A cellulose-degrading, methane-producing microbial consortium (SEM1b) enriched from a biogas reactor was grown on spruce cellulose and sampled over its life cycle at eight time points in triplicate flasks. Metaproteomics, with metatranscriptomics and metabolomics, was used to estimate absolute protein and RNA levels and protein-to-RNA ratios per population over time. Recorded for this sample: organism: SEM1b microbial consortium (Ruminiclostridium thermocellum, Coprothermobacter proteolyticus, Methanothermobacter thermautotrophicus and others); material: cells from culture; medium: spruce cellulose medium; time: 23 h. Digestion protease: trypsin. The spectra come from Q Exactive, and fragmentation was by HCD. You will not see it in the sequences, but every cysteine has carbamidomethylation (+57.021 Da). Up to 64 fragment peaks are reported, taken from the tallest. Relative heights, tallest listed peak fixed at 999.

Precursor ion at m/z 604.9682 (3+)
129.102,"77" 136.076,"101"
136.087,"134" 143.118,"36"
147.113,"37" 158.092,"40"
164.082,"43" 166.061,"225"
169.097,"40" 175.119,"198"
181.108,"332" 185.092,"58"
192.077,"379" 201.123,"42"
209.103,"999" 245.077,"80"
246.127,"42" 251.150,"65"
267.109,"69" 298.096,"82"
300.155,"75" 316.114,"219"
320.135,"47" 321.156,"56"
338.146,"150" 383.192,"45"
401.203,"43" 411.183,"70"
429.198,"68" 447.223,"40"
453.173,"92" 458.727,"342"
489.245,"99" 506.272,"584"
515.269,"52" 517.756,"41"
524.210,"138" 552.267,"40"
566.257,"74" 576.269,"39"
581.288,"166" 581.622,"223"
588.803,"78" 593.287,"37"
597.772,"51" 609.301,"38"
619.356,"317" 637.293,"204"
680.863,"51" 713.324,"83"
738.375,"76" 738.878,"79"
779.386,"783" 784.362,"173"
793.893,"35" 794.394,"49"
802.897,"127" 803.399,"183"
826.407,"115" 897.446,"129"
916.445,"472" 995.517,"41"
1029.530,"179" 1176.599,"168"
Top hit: AHEDAIFLHCLPAYR - 99%
Formula: C82H121N23O22S
Theoretical neutral mass: 1811.8777 Da
Precursor error: +2.8 ppm
Explained intensity: 83%
Backbone bonds with an ion: 12 of 14
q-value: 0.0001
Measured neutral mass: 1811.883 Da
Peak labels:
129.102,"77" [?] 136.076,"101" [imm(Y)]
136.087,"134" [?] 143.118,"36" [?]
147.113,"37" [?] 158.092,"40" [y1-NH3+]
164.082,"43" [?] 166.061,"225" [?]
169.097,"40" [PA internal] 175.119,"198" [y1+]
181.108,"332" [a2+] 185.092,"58" [?]
192.077,"379" [?] 201.123,"42" [?]
209.103,"999" [b2+] 245.077,"80" [ED internal]
246.127,"42" [?] 251.150,"65" [LH internal]
267.109,"69" [HE internal] 298.096,"82" [HC internal]
300.155,"75" [DAI internal] 316.114,"219" [EDA internal]
320.135,"47" [b3-H2O+] 321.156,"56" [y2-NH3+]
338.146,"150" [b3+] 383.192,"45" [?]
401.203,"43" [?] 411.183,"70" [LHC internal]
429.198,"68" [EDAI internal] 447.223,"40" [DAIF internal]
453.173,"92" [b4+] 458.727,"342" [y7++]
489.245,"99" [y4-NH3+] 506.272,"584" [y4+]
515.269,"52" [y8++] 517.756,"41" [b9++]
524.210,"138" [b5+] 552.267,"40" [?]
566.257,"74" [?] 576.269,"39" [?]
581.288,"166" [y14+++] 581.622,"223" [y14+++ M+1]
588.803,"78" [y9++] 593.287,"37" [?]
597.772,"51" [b10++] 609.301,"38" [a6+]
619.356,"317" [y5+] 637.293,"204" [b6+]
680.863,"51" [y11++] 713.324,"83" [?]
738.375,"76" [y12++] 738.878,"79" [y12++ M+1]
779.386,"783" [y6+] 784.362,"173" [b7+]
793.893,"35" [y13-H2O++] 794.394,"49" [y13-H2O++ M+1]
802.897,"127" [y13++] 803.399,"183" [y13++ M+1]
826.407,"115" [?] 897.446,"129" [b8+]
916.445,"472" [y7+] 995.517,"41" [?]
1029.530,"179" [y8+] 1176.599,"168" [y9+]